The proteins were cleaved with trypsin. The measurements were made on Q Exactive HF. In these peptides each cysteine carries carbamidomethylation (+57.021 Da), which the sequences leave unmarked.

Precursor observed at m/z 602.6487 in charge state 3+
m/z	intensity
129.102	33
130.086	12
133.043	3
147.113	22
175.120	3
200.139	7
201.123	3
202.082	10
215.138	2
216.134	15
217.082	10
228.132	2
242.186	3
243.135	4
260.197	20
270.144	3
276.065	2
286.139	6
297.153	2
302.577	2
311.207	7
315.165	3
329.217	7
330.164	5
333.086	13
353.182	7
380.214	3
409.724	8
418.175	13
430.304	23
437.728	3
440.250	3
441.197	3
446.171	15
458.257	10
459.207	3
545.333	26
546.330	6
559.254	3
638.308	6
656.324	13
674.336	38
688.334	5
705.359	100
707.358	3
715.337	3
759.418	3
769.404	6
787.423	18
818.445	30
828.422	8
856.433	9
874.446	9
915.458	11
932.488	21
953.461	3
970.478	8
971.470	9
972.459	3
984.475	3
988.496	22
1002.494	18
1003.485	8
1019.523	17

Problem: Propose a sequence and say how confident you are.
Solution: SKIESELSNICDGILK
Estimated confidence: 99%
Other candidates: none close

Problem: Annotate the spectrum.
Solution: 129.102: y1-H2O, 130.086: y1-NH3, 133.043: immonium C(cam), 147.113: y1, 200.139: int NI-CO, 201.123: int LS, 202.082: int SN, 215.138: int IE-CO, 216.134: b2, 217.082: int ES, 228.132: int NI, 242.186: y2-H2O, 243.135: int IE, 260.197: y2, 276.065: int CD, 286.139: int DGI, 297.153: int LSN-H2O, 311.207: b3-H2O, 315.165: int LSN, 329.217: b3, 330.164: int IES, 333.086: int CDG, 353.182: y6^2+, 409.724: y7^2+, 430.304: y4, 437.728: b8^2+, 440.250: b4-H2O, 446.171: int ICDG, 458.257: b4, 459.207: int IESE, 545.333: y5, 656.324: b6-H2O, 674.336: b6, 688.334: y6-NH3, 705.359: y6, 769.404: b7-H2O, 787.423: b7, 818.445: y7, 856.433: b8-H2O, 874.446: b8, 915.458: y8-NH3, 932.488: y8, 970.478: b9-H2O, 971.470: b9-NH3, 988.496: b9, 1002.494: y9-NH3, 1019.523: y9

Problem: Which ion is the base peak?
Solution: m/z 705.359 is due to y6, that is, the last 6 residues (CDGILK), charge 1+.

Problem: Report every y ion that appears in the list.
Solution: y1, y2, y4, y5, y6, y7, y8 and y9.

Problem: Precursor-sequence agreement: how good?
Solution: Error +0.1 ppm vs. calculated m/z 602.6486.

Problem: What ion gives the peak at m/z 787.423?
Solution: That's b7 at m/z 787.423, in other words the first 7 residues (SKIESEL), charge 1+.